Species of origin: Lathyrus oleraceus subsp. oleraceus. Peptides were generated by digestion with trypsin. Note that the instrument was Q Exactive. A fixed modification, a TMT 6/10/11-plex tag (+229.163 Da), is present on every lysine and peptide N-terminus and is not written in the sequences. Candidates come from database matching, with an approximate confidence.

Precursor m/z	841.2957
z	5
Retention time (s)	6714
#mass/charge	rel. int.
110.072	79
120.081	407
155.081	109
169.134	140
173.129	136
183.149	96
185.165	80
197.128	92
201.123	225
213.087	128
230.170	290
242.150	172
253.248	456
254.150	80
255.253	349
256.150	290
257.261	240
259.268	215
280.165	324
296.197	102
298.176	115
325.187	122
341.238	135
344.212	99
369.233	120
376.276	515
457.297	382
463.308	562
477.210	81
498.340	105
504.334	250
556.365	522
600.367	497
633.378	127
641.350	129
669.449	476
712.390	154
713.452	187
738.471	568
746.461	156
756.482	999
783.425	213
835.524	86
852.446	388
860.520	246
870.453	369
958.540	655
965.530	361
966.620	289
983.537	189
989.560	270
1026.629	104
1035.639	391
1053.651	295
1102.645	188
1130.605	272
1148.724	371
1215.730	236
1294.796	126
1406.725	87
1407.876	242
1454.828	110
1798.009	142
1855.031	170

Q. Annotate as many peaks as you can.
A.
imm. H 110.072
imm. F 120.081
GP internal 155.081
LS-CO internal 173.129
LS internal 201.123
intact tag 230.170
LQ internal 242.150
LSP-H2O internal 280.165
LSP internal 298.176
b1 344.212
y1 376.276
b2 457.297
y2 463.308
b3 556.365
y3 600.367
b4 669.449
y4 713.452
b5-H2O 738.471
b5 756.482
b6-H2O 835.524
y5 860.520
b7 966.620
y15-H2O^2+ 983.537
y6 989.560
b8-H2O 1035.639
b8 1053.651
y7 1102.645
b9-H2O 1148.724
y8 1215.730
b10 1294.796
b11 1407.876
y25^2+ 1454.828
y13 1798.009
y14 1855.031

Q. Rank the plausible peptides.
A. NIVLSPLSLQLVLSIIAAGSEGPTQQQLLEFLHSK
How sure: 99%
Not ruled out: none close
Further peaks fit a co-eluting peptide: TFYAASIFFEILNQFGPVQPDLEQK (4+, m/z 840.96): y2 504.334, y3 633.378, b3 641.350, b4 712.390, y4 746.461, b5 783.425, b6 870.453, y6 958.540, b8 1130.605, b10 1406.725